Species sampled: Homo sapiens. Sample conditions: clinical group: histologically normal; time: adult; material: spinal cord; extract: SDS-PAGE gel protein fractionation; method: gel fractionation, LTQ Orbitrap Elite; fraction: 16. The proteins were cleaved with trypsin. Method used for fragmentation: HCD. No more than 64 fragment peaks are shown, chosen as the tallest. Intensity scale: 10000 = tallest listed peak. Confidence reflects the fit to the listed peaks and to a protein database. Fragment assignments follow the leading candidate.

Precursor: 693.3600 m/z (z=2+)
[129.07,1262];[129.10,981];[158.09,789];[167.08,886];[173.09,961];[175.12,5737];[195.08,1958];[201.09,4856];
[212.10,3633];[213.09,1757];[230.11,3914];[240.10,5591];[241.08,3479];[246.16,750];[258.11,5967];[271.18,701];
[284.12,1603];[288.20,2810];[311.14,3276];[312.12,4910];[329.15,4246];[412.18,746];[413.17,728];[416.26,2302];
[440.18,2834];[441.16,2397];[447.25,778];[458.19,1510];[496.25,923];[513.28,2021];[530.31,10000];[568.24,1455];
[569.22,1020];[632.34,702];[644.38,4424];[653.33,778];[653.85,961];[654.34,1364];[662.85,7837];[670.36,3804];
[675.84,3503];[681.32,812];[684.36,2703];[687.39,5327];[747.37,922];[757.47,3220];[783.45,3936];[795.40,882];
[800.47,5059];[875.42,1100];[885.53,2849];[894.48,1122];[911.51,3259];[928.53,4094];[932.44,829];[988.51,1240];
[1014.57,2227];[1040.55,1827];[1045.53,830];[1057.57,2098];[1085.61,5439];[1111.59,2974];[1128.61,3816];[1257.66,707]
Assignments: 175.12 -> y1 +R; 288.20 -> y2 +I; 416.26 -> y3 +Q; 530.31 -> y4 +N; 687.39 -> y5 +R(+0.98); 800.47 -> y6 +L; 928.53 -> y7 +Q; 1057.57 -> y8 +E; 1128.61 -> y9 +A; 1257.66 -> y10 +E; 258.11 -> b2 +QE; 329.15 -> b3 +A; 458.19 -> b4 +E; 158.09 -> y1-NH3; 271.18 -> y2-NH3; 513.28 -> y4-NH3; 670.36 -> y5-NH3; 783.45 -> y6-NH3; 911.51 -> y7-NH3; 1040.55 -> y8-NH3; 1111.59 -> y9-NH3; 240.10 -> b2-H2O; 241.08 -> b2-NH3; 311.14 -> b3-H2O; 312.12 -> b3-NH3; 440.18 -> b4-H2O; 441.16 -> b4-NH3; 568.24 -> b5-H2O; 569.22 -> b5-NH3; 681.32 -> b6-H2O; 230.11 -> a2; 684.36 -> precursor-H2O 2+; 173.09 -> internal-EA-CO; 201.09 -> internal-EA
Assignment: QEAEQLR(+0.98)NQIR
Conf.: firm, 98%
Elemental formula: C56H96N20O21 | Monoisotopic mass: 1384.7059 Da | Bond coverage: 10 of 10 | Protein's organism: Homo sapiens | Measured neutral mass: 1384.705 Da | Order not shown by the fragments: none